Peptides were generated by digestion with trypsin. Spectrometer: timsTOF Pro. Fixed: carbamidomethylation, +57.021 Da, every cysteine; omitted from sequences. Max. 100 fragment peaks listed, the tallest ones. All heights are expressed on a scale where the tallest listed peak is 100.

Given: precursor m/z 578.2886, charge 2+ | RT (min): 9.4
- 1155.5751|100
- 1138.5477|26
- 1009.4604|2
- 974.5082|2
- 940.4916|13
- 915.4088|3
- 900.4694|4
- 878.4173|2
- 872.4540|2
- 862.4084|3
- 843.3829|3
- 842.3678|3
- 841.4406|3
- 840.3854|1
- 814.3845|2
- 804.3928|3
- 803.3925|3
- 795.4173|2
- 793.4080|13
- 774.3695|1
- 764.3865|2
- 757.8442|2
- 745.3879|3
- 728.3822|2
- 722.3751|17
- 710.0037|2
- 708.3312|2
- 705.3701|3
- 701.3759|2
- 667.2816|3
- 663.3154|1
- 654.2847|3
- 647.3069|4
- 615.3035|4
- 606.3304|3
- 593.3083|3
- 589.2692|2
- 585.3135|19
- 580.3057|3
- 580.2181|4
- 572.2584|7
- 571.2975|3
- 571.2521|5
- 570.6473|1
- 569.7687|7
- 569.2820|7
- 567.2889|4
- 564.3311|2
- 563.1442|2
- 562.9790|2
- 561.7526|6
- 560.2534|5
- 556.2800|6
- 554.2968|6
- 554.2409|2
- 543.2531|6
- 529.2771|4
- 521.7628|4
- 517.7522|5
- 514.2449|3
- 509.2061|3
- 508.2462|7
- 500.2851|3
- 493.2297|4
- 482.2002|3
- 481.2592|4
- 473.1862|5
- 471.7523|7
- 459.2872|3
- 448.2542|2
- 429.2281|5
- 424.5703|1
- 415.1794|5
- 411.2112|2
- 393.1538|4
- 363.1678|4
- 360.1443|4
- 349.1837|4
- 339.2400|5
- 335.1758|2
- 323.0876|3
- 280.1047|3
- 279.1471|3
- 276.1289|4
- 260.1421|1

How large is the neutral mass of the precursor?
Neutral mass = 2 × (m/z − 1.00728) = 1154.563 Da.

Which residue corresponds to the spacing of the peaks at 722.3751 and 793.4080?
A difference of 71.0329 is observed; it matches alanine (A), residue mass 71.0371.

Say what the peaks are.
- 335.1758: y3+ +GMK
- 448.2542: y4+ +L
- 585.3135: y5+ +H
- 722.3751: y6+ +H
- 793.4080: y7+ +A
- 940.4916: y8+ +F
- 363.1678: b3+ +NTF
- 571.2521: b5+ +AH
- 708.3312: b6+ +H
- 411.2112: b7++ +L
- 878.4173: b8+ +G
- 1009.4604: b9+ +M
- 260.1421: y2-H2O+
- 554.2409: b5-NH3+
- 803.3925: b7-H2O+
- 804.3928: b7-NH3+
- 569.2820: precursor-H2O++
- 569.7687: precursor-NH3++
- 1155.5751: precursor+
- 493.2297: FAHH internal

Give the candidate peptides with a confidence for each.
* NTFAHHLGMK [confident, 99%]

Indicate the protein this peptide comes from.
Lipid A biosynthesis acyltransferase (CXT95_04095, A0AAX0WKJ9), residues 15 to 24 (shared; other genes: 1).

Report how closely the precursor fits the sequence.
The calculated m/z comes out at 578.2900, for an error of -2.5 ppm.

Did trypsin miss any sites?
No.